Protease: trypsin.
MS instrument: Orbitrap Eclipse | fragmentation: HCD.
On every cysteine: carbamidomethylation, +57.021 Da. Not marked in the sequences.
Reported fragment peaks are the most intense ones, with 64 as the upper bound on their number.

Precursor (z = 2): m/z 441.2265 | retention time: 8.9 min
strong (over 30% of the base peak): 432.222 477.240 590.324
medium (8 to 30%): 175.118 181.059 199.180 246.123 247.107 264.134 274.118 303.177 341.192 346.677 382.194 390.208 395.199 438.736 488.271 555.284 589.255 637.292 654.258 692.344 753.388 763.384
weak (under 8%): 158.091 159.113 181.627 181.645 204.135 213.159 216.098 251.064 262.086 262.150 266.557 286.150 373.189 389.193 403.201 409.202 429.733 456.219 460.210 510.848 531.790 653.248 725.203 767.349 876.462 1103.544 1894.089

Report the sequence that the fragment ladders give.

Precursor record: m/z 441.2265 | charge 2+ | neutral mass 880.438 Da.

y ions read from the C-terminal end; the starting point is water plus a proton (19.018):
y1 175.118: +156.100 = R
y 303.177: +128.059 = a mass that would fit Q, or A + G
y 390.208: +87.031 = S
y 477.240: +87.032 = S
y 590.324: +113.084 = L/I
y 753.388: +163.064 = Y
Step from the last y ion to MH+: 128.06 = Q

The steps fix QYLSS<gap 128.059>R, where a mass stands for residues that they leave open. Any L could be I.

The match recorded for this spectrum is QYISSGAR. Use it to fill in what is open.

Gap 128.059 -> GA (128.059)
Peptide mass: 880.440 Da (calculated).

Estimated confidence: very high
Peaks accounted for: y1 (175.118), y3 (303.177), y4 (390.208), y5 (477.240), y6 (590.324), y7 (753.388), y1-NH3 (158.091), y3-NH3 (286.150), y5-NH3 (460.210), b2-H2O (274.118), a2 (264.134), prec-H2O^2 (432.222), SGA internal (216.098)